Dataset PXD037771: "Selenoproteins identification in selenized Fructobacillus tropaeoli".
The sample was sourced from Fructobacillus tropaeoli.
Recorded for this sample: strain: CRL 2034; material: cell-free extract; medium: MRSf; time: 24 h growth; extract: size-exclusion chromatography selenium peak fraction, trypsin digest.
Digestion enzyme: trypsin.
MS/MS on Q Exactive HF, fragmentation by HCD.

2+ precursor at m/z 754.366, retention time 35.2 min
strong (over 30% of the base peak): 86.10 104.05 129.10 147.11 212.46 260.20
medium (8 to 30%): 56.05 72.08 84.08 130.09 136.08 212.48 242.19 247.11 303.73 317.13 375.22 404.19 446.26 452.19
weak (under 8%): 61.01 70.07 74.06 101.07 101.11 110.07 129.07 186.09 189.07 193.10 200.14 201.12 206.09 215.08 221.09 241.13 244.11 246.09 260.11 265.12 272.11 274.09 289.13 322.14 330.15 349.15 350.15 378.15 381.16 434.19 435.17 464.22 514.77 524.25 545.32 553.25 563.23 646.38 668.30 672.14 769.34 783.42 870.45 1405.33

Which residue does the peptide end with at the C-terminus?
It is lysine (K).

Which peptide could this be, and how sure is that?
AGMGYTGSHTVADLK (prob. 0.99)

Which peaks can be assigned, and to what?
72.08 = immonium V, 74.06 = immonium T, 84.08 = immonium K-NH3, 86.10 = immonium L/I, 101.07 = a2, 101.11 = immonium K, 104.05 = immonium M, 110.07 = immonium H, 129.07 = b2, 129.10 = y1-H2O, 130.09 = y1-NH3, 136.08 = immonium Y, 147.11 = y1, 189.07 = internal GM, 193.10 = internal GY-CO, 201.12 = internal TV, 221.09 = internal GY, 242.19 = y2-H2O, 246.09 = internal GMG, 247.11 = internal YT-H2O, 260.11 = b3, 260.20 = y2, 265.12 = internal YT, 289.13 = a4, 317.13 = b4, 322.14 = internal GYT, 375.22 = y3, 446.26 = y4, 514.77 = y10++, 545.32 = y5, 563.23 = b6-H2O, 646.38 = y6

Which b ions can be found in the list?
b2, b3 and b4.